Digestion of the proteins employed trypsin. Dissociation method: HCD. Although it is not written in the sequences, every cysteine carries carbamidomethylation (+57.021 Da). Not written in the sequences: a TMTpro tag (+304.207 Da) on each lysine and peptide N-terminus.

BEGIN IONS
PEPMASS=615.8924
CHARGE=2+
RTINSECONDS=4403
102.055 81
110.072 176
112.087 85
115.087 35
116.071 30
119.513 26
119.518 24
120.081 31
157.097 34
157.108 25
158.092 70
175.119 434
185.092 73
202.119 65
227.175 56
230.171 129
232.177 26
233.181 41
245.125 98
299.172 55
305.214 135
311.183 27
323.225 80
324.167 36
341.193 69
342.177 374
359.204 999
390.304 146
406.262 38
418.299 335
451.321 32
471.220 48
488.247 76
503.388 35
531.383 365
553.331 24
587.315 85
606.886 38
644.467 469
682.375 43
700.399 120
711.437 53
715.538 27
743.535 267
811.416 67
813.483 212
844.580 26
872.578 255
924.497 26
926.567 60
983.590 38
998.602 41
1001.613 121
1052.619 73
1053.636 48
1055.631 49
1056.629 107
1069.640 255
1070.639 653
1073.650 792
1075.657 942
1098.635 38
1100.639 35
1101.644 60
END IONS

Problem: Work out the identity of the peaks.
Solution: 175.119 = y1, 359.204 = y3, 488.247 = y4, 587.315 = y5, 700.399 = y6, 813.483 = y7, 418.299 = b1, 531.383 = b2, 644.467 = b3, 743.535 = b4, 872.578 = b5, 157.108 = y1-H2O, 158.092 = y1-NH3, 245.125 = y2-NH3, 341.193 = y3-H2O, 342.177 = y3-NH3, 471.220 = y4-NH3, 390.304 = a1, 503.388 = a2, 715.538 = a4, 844.580 = a5, 606.886 = precursor-H2O++, 157.097 = int(PS-CO), 185.092 = int(PS), 227.175 = int(LL), 102.055 = imm. E, 112.087 = imm. R-NH3, 305.214 = tag ion

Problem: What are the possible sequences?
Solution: LLLVEPSR
Probability correct: 0.99

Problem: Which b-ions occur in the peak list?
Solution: b1, b2, b3, b4 and b5.